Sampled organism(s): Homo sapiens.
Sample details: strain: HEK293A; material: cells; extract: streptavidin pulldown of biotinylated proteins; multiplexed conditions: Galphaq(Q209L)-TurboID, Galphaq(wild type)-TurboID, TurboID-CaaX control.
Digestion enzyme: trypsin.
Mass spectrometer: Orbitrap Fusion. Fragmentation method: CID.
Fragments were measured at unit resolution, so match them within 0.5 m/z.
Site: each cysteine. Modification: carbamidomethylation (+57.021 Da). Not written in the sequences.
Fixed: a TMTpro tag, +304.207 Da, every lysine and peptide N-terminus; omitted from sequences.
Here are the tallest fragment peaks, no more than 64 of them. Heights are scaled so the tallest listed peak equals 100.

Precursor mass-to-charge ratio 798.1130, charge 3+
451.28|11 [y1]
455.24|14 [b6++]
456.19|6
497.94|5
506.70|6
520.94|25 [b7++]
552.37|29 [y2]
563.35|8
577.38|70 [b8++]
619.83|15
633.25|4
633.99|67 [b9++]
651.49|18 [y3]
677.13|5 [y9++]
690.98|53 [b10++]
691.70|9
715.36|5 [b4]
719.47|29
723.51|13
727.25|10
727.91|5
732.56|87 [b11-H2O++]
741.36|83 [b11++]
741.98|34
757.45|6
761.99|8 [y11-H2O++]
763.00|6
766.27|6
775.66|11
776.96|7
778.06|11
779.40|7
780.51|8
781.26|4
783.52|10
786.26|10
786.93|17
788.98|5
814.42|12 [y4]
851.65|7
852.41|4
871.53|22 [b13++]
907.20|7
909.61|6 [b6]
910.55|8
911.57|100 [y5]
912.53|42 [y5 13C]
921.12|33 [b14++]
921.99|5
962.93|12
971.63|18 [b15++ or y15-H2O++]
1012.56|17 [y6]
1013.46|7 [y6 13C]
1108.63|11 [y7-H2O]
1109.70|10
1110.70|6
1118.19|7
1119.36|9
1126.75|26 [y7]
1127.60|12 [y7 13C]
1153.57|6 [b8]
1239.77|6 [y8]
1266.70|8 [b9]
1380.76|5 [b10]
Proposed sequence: QGPQHGMLINTPYVTK - high
Modified residues: only the fixed ones
Elemental formula: C95[13C]14H176N24[15N]4O29S
Calculated monoisotopic mass: 2391.3230 Da
Share of listed intensity explained: 71%
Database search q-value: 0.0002
Source protein: Acetyl-CoA carboxylase 2 (ACACB, O00763)
Taxon: Homo sapiens
Measured neutral mass: 2391.317 Da
Order not shown by the fragments: Q1-Q4, H5-G6